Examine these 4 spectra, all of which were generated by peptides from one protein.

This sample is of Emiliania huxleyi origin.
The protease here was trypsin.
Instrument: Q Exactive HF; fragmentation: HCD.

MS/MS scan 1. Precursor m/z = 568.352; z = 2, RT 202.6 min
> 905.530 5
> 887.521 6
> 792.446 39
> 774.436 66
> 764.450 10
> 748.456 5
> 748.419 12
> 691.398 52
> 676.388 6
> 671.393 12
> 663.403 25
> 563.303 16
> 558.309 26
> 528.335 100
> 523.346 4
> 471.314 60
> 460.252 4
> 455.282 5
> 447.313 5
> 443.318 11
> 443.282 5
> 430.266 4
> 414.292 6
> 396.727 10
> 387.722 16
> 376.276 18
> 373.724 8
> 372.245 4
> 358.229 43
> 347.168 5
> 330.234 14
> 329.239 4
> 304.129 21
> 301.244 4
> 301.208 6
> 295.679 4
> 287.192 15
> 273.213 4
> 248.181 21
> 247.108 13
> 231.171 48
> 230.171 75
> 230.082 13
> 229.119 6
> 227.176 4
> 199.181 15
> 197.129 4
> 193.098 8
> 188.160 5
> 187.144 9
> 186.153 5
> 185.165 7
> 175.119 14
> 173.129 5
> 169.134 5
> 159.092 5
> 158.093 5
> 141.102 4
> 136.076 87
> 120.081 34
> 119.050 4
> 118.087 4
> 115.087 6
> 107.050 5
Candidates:
  [TMT6plex]-GALGYTIIV - 99%
Peak assignments:
- y1, 118.087
- y2, 231.171
- b1, 287.192
- b2, 358.229
- b3, 471.314
- b4, 528.335
- b5, 691.398
- b6, 792.446
- b7, 905.530
- b6-H2O, 774.436
- b7-H2O, 887.521
- a2, 330.234
- a3, 443.318
- a5, 663.403
- a6, 764.450
- internal-II-CO, 199.181
- internal-II, 227.176
- immonium Y, 136.076
- cleaved tag, 230.171

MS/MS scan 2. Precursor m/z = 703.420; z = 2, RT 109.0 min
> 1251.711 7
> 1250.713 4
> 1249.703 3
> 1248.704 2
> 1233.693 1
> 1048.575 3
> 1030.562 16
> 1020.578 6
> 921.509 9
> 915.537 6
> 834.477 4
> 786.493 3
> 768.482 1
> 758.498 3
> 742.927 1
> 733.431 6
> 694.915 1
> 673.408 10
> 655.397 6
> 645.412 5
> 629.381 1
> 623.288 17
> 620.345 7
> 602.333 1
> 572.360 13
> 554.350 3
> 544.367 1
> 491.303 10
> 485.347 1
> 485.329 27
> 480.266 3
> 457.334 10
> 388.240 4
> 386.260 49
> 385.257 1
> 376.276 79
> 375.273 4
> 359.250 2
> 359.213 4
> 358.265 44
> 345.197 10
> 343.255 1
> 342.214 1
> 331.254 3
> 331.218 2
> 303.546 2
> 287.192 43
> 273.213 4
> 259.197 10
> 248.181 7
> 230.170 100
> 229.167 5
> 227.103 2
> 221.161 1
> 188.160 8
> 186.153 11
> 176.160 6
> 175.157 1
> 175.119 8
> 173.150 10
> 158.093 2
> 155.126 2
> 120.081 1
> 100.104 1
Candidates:
  [TMT6plex]-GVVSTLEDK[TMT6plex] - 99%
Peak assignments:
- y1, 376.276
- y2, 491.303
- y3, 620.345
- y4, 733.431
- y5, 834.477
- y6, 921.509
- y7, 1020.578
- b1, 287.192
- b2, 386.260
- b3, 485.329
- b4, 572.360
- b5, 673.408
- b6, 786.493
- b7, 915.537
- b8, 1030.562
- y1-NH3, 359.250
- y3-H2O, 602.333
- b4-H2O, 554.350
- b5-H2O, 655.397
- b6-H2O, 768.482
- a1, 259.197
- a2, 358.265
- a3, 457.334
- a4, 544.367
- a5, 645.412
- a6, 758.498
- cleaved tag, 230.170

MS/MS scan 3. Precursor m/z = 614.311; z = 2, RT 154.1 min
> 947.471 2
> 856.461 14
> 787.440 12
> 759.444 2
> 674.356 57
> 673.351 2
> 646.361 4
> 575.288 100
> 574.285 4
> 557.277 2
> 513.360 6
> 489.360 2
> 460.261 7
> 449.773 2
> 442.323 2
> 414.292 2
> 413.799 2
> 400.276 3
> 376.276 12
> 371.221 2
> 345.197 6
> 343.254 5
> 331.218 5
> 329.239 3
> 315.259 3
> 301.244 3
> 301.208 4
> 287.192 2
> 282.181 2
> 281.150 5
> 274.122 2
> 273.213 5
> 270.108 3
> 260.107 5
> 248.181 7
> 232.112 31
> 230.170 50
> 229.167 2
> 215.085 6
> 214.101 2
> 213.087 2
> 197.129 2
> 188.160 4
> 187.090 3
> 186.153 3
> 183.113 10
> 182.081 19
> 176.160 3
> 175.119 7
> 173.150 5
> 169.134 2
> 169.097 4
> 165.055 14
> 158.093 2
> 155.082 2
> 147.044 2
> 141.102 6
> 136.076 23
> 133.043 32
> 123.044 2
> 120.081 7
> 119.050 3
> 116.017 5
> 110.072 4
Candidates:
  [TMT6plex]-TEDVIC[Carbamidomethyl]VY - 99%
Peak assignments:
- y1, 182.081
- y2, 281.150
- b1, 331.218
- b2, 460.261
- b3, 575.288
- b4, 674.356
- b5, 787.440
- b6, 947.471
- b3-H2O, 557.277
- a4, 646.361
- a5, 759.444
- internal-C[Carbamidomethyl]V-CO, 232.112
- internal-C[Carbamidomethyl]V, 260.107
- internal-IC[Carbamidomethyl], 274.122
- immonium C(cam), 133.043
- immonium Y, 136.076
- cleaved tag, 230.170

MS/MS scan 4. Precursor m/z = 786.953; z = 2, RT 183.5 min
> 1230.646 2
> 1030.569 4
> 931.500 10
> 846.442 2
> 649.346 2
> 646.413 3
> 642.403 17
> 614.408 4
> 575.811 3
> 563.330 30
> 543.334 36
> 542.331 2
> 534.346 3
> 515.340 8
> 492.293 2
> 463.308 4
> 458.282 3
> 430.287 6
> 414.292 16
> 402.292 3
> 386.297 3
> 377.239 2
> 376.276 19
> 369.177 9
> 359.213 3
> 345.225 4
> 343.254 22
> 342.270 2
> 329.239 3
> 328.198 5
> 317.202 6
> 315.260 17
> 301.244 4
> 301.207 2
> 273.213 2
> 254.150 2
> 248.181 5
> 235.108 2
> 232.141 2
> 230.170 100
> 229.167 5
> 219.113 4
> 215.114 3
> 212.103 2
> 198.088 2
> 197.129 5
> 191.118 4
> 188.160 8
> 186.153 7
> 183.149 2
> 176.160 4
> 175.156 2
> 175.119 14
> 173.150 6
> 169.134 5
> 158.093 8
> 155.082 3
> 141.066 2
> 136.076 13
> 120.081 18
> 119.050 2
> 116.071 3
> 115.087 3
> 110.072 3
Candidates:
  [TMT6plex]-IAQ[Deamidated]VPVGDAFLGR - 99%
Peak assignments:
- y1, 175.119
- y2, 232.141
- y3, 345.225
- y4, 492.293
- y5, 563.330
- y9, 931.500
- y10, 1030.569
- y12, 1230.646
- b1, 343.254
- b2, 414.292
- b3, 543.334
- b4, 642.403
- y1-NH3, 158.093
- y2-NH3, 215.114
- y3-NH3, 328.198
- a1, 315.260
- a2, 386.297
- a3, 515.340
- a4, 614.408
- internal-VP-CO, 169.134
- internal-AF-CO, 191.118
- internal-VP, 197.129
- internal-AF, 219.113
- internal-PVG, 254.150
- internal-PVGD, 369.177
- immonium F, 120.081
- cleaved tag, 230.170

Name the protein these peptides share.
ATP synthase subunit alpha, chloroplastic (atpA, Q4G397).

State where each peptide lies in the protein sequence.
IAQVPVGDAFLGR (95-107), TEDVICVY (189-196), GVVSTLEDK (208-216), GALGYTIIV (217-225).

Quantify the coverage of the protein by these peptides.
A total of 39 of 499 residues (8%).